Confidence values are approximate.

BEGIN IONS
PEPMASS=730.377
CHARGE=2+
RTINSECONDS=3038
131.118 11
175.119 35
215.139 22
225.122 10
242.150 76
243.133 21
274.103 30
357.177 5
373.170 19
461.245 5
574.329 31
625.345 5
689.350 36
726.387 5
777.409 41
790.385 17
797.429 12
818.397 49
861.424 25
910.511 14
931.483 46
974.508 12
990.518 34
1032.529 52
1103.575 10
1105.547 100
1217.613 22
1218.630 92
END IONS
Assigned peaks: 175.12 is y(1), 461.25 is y(4), 574.33 is y(5), 689.35 is y(6), 818.40 is y(7), 931.48 is y(8), 1032.53 is y(9), 1103.58 is y(10), 1217.61 is y(11), 243.13 is b(2), 357.18 is b(3), 225.12 is b(2)-H2O, 215.14 is a(2)
Proposed sequence: LENATLEDLGQTR (prob. 99%)
Monoisotopic mass: 1458.7314 Da
Matched intensity: 41%
Bond coverage: 9 of 12
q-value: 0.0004
Neutral mass: 1458.739 Da
Stretches of unproven order: L1-E2, G10-T12

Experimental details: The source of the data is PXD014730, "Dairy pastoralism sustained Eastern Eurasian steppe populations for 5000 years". Experimental condition: organism: Homo sapiens (ancient); material: dental calculus; extract: demineralized, SP3 protein extraction. The digest was prepared with trypsin. Mass spectrometer used: Q Exactive.